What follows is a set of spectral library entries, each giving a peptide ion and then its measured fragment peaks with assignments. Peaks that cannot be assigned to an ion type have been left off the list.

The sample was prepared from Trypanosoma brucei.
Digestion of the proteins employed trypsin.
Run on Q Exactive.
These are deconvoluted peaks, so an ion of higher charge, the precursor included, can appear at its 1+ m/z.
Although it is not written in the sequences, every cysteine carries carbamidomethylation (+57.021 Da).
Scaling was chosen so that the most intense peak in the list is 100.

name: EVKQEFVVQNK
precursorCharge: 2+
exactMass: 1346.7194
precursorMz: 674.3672
peaks:
  101.072: 7  # Q immonium
  120.081: 4  # F immonium
  129.102: 100  # y1-18
  130.086: 5  # y1-17
  147.113: 14  # y1
  201.124: 20  # a2
  228.135: 7  # int(VQ)
  228.171: 3  # int(VK)
  244.130: 7  # y2-17
  258.108: 3  # int(QE)
  261.156: 23  # y2
  339.203: 4  # b3-18
  371.203: 9  # y3-18
  372.187: 16  # y3-17
  389.215: 13  # y3
  467.261: 8  # b4-18
  485.272: 6  # b4
  488.283: 21  # y4
  551.801: 6  # y9-17^2
  596.305: 5  # b5-18
  734.417: 15  # y6
  842.439: 10  # b7-18
  860.449: 4  # b7
  863.462: 20  # y7
  974.500: 10  # y8-17
  991.520: 22  # y8
  1119.618: 37  # y9
Reliability: confident, 99%

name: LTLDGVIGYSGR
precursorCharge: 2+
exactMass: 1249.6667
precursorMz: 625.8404
peaks:
  129.102: 17  # int(GV-28)
  136.076: 47  # Y immonium
  143.118: 6  # int(IG-28)
  157.097: 5  # int(GV)
  171.113: 25  # int(IG)
  175.119: 24  # y1
  187.144: 40  # a2
  197.129: 20  # b2-18
  201.124: 7  # int(LD-28)
  215.139: 33  # b2
  229.119: 6  # int(LD)
  272.124: 6  # int(DGV)
  286.141: 7  # int(LDG)
  310.212: 10  # b3-18
  319.172: 6  # y3
  330.165: 6  # int(TLD)
  385.207: 7  # int(LDGV)
  539.258: 62  # y5
  652.342: 100  # y6
  751.404: 12  # y7
  808.432: 63  # y8
  923.458: 70  # y9
  1036.542: 46  # y10
  1137.599: 9  # y11
Reliability: confident, 99%